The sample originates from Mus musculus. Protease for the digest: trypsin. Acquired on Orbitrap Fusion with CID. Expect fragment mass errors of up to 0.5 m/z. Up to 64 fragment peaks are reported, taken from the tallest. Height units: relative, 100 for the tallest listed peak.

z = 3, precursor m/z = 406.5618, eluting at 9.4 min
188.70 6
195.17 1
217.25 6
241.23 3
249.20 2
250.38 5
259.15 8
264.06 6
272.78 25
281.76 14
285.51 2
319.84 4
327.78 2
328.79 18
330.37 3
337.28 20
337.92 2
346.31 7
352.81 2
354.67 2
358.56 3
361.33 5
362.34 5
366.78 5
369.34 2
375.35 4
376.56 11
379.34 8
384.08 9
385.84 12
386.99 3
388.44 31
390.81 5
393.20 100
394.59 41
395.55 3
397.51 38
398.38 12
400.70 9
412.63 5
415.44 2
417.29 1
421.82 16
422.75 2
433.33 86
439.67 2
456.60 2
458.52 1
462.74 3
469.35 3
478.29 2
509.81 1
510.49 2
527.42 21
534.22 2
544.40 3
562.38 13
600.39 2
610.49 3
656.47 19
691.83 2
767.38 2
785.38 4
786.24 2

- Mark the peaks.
  - y1, 376.56
- y2, 433.33
- y2^2, 217.25
- y3, 562.38
- y3^2, 281.76
- y4^2, 346.31
- b4, 527.42
- b5, 656.47
- b5^2, 328.79
- b6^2, 393.20
- b7^2, 421.82
- y3-H2O, 544.40
- y4-H2O^2, 337.28
- prec-H2O^3, 400.70

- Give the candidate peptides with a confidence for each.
  RQLEEEGK(+229.16) (0.99)

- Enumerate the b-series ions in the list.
  b4, b5, b6 and b7.

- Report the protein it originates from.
  Myosin-6 (Myh6, Q02566), residues 1319 to 1326.

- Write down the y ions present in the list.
  y1, y2, y3 and y4.